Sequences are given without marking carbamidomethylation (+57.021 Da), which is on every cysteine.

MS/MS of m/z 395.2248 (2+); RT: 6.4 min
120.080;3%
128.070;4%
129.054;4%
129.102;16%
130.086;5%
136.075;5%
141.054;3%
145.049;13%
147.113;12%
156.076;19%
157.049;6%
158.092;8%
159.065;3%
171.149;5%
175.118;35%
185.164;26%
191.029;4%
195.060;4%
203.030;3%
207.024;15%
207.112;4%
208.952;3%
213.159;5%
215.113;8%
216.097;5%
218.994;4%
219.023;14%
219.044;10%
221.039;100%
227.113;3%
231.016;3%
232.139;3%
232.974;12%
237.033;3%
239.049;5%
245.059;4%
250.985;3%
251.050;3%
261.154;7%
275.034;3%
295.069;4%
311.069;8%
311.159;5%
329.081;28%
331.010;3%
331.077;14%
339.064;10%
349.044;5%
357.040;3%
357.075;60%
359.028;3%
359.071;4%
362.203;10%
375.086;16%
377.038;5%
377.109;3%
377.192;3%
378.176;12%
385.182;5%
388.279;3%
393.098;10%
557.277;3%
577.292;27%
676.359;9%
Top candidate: IVSQTNK (95%)
PTMs: none; Molecular formula: C33H60N10O12; Monoisotopic mass: 788.4392 Da; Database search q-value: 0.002; Taxon: Homo sapiens; Measured neutral mass: 788.435 Da; Residues whose order the peaks leave open: S3-Q4
Annotated peaks:
120.080;3% <?>
128.070;4% <?>
129.054;4% <?>
129.102;16% <y(1)-H2O>
130.086;5% <y(1)-NH3>
136.075;5% <?>
141.054;3% <?>
145.049;13% <?>
147.113;12% <y(1)>
156.076;19% <?>
157.049;6% <?>
158.092;8% <?>
159.065;3% <?>
171.149;5% <?>
175.118;35% <?>
185.164;26% <a(2)>
191.029;4% <?>
195.060;4% <?>
203.030;3% <?>
207.024;15% <?>
207.112;4% <?>
208.952;3% <?>
213.159;5% <b(2)>
215.113;8% <?>
216.097;5% <?>
218.994;4% <?>
219.023;14% <?>
219.044;10% <?>
221.039;100% <?>
227.113;3% <?>
231.016;3% <?>
232.139;3% <?>
232.974;12% <?>
237.033;3% <?>
239.049;5% <?>
245.059;4% <?>
250.985;3% <?>
251.050;3% <?>
261.154;7% <y(2)>
275.034;3% <?>
295.069;4% <?>
311.069;8% <?>
311.159;5% <?>
329.081;28% <?>
331.010;3% <?>
331.077;14% <?>
339.064;10% <?>
349.044;5% <?>
357.040;3% <?>
357.075;60% <?>
359.028;3% <?>
359.071;4% <?>
362.203;10% <y(3)>
375.086;16% <?>
377.038;5% <?>
377.109;3% <?>
377.192;3% <?>
378.176;12% <?>
385.182;5% <?>
388.279;3% <?>
393.098;10% <?>
557.277;3% <?>
577.292;27% <y(5)>
676.359;9% <y(6)>

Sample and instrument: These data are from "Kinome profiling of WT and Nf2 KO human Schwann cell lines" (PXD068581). Taxon: Homo sapiens. The sample: strain: hTERT ipn02.3 2lambda Schwann cell line; material: cultured Schwann cells; genotype: NF2 knockout; clone: NF2 knockout clone 3; medium: DMEM with 10% fetal bovine serum; extract: multiplexed kinase inhibitor bead (MIB) enrichment. The enzyme used for digestion was trypsin. Fragmentation was carried out by HCD, with Q Exactive HF as the instrument.